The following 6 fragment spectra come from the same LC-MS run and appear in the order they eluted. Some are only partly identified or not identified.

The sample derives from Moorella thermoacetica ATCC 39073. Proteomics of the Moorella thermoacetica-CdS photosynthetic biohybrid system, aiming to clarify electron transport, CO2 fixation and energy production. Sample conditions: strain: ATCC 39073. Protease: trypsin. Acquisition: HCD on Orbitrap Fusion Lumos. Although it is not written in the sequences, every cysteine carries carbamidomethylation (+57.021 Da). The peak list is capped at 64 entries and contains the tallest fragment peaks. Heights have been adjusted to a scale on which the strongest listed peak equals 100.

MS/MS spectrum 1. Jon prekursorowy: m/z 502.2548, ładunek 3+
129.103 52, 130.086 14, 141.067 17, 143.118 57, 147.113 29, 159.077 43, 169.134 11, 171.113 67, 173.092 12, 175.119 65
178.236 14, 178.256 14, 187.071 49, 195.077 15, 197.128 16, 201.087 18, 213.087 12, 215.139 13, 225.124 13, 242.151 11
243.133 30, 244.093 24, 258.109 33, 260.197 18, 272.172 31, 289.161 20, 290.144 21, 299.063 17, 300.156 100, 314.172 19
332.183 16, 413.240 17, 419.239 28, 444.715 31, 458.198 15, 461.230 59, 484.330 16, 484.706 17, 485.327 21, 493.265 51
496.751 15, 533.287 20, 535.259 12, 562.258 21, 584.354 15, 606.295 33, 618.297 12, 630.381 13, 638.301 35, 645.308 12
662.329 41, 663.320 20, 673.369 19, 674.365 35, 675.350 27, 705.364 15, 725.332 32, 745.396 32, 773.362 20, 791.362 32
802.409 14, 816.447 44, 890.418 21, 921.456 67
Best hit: GVLGGEAPVSPHN(deam)GGR
Match confidence: 0.80
Peak identities: y_9 = 921.456, y_1 = 175.119, y_9 2+ = 461.230, a_2 = 129.103, y_6 = 638.301, internal GEA = 258.109, y_7 = 725.332, internal GGE = 244.093, y_3 = 289.161, y_10 2+ = 496.751, y_13 2+ = 618.297

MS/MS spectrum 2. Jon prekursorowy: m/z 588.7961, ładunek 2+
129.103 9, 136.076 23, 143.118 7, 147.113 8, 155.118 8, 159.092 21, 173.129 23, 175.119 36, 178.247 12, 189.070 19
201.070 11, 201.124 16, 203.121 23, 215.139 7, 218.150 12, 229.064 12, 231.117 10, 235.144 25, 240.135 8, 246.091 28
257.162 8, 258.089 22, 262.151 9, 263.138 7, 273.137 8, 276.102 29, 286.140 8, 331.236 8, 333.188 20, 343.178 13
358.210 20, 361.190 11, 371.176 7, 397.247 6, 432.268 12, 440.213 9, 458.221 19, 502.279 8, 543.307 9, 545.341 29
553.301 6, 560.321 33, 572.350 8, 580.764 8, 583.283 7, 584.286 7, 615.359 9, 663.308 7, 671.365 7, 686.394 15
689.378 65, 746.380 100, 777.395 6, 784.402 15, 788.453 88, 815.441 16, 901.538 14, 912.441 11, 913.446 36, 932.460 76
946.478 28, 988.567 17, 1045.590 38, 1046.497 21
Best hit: MVMEAIQAGAR
Match confidence: 0.90
Peak identities: y_1 = 175.119, y_9 = 946.478, a_2 = 203.121, y_8 = 815.441, y_7 = 686.394, b_2 = 231.117, y_6 = 615.359, y_5 = 502.279

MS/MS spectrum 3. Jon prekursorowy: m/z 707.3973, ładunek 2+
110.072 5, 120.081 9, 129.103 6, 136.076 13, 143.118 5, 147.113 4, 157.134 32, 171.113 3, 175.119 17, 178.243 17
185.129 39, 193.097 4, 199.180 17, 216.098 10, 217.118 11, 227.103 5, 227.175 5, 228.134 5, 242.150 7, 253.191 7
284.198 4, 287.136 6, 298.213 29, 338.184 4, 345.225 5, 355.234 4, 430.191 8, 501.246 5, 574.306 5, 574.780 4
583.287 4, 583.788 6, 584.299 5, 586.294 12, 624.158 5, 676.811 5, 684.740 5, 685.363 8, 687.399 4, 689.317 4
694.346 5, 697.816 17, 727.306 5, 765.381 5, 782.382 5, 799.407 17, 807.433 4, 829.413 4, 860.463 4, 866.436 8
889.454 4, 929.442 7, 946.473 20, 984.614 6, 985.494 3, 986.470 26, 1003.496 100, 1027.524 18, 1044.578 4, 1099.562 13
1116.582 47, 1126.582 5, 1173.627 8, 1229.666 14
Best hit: AIIIGFNVRPEAN
Match confidence: 0.99
Peak identities: y_9 = 1003.496, y_10 = 1116.582, b_2 = 185.129, a_2 = 157.134, b_3 = 298.213, y_9-NH3 = 986.470, y_8 = 946.473, y_7 = 799.407, internal II-CO = 199.180, y_11 = 1229.666, y_10-NH3 = 1099.562, y_5 = 586.294, imm(F) = 120.081, y_4 = 430.191, y_6 = 685.363, y_8-NH3 = 929.442, internal II = 227.175, y_7-NH3 = 782.382, internal IG-CO = 143.118, internal PE = 227.103, internal IIG = 284.198, internal IG = 171.113, y_9-H2O = 985.494

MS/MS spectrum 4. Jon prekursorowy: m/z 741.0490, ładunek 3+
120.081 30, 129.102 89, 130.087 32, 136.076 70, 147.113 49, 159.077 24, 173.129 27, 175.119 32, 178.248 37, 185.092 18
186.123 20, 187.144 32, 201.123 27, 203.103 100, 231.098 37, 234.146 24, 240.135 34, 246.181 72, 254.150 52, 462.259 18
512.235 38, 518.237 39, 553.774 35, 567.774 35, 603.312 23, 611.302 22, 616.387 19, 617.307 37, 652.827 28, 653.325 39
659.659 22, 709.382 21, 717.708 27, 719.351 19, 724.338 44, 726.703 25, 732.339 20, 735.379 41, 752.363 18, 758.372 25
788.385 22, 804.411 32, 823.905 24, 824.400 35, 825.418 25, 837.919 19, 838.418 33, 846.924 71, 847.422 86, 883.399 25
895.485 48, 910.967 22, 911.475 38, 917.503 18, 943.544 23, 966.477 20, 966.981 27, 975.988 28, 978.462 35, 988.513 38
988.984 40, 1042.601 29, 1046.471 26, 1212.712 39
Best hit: ASLEKPELEVVAINDITDVK, carrying a calcium ion in place of two protons (+37.947 Da) at an undetermined site
Match confidence: 0.90
Peak identities: y_1-H2O = 129.102, y_15 2+ 13C = 847.422, y_2 = 246.181, y_15 2+ = 846.924, b_3-H2O = 254.150, y_1 = 147.113, precursor-NH3 3+ = 735.379, b_9 2+ = 518.237, b_12 2+ 13C = 653.325, y_16 2+ 13C = 911.475, b_11 2+ = 617.307, b_10 2+ = 567.774, b_15 2+ 13C = 824.400, y_15-NH3 2+ = 838.418, y_1-NH3 = 130.087, y_7 = 804.411, b_12 2+ = 652.827, y_17-NH3 2+ = 966.981, b_15 2+ = 823.905, b_2 = 159.077, y_16 2+ = 910.967, y_17-H2O 2+ = 966.477, y_15-H2O 2+ = 837.919, y_4 = 462.259, y_8 = 917.503

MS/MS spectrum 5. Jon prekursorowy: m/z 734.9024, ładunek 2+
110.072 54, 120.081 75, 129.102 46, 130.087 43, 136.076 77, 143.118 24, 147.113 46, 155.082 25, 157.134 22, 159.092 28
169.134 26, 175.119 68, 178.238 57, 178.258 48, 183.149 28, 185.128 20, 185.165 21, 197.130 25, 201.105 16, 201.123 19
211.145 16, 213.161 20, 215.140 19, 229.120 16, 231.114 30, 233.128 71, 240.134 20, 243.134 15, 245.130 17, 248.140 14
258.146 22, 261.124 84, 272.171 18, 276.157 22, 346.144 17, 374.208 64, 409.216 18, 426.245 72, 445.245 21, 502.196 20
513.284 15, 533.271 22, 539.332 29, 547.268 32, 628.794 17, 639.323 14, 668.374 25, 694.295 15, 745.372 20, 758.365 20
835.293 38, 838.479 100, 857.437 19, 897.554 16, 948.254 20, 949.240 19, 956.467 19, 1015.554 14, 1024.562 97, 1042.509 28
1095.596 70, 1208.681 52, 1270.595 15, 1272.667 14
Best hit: PYLAWGLELPPGR
Match confidence: 0.99
Peak identities: y_8 = 838.479, y_9 = 1024.562, b_2 = 261.124, imm(Y) = 136.076, y_4 = 426.245, a_2 = 233.128, y_10 = 1095.596, y_1 = 175.119, b_3 = 374.208, y_11 = 1208.681, y_5 = 539.332, internal LP-CO = 183.149, imm(W) = 159.092, internal PG = 155.082, y_6 = 668.374, internal LA-CO = 157.134, b_4 = 445.245, internal LA = 185.128, internal LE-CO = 215.140, y_4-NH3 = 409.216, internal LP = 211.145, internal LE = 243.134

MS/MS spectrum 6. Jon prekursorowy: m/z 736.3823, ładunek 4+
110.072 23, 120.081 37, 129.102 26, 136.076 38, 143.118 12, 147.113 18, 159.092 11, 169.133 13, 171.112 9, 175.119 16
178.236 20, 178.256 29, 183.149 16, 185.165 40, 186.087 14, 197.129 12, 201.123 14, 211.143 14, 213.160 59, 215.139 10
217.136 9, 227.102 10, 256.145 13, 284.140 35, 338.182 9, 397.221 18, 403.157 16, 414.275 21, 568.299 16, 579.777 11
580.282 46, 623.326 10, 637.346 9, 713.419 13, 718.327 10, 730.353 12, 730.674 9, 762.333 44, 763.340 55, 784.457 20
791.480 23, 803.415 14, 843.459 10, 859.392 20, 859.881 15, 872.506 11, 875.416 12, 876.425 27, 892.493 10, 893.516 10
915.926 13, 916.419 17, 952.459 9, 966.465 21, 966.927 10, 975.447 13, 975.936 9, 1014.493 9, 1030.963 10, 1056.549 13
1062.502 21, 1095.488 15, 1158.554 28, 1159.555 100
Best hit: GQVFM(ox)NFHFHEAAANLLTIAALDPVAK as its M+1 isotope
Match confidence: 0.85
Peak identities: imm(F) = 120.081, y_1-H2O = 129.102, imm(H) = 110.072, y_4 = 414.275, b_15 2+ = 859.392, y_8 = 784.457, y_1 = 147.113, y_2-NH3 = 201.123, b_2 = 186.087, y_7 = 713.419, y_5-H2O 2+ = 256.145, b_16 2+ = 915.926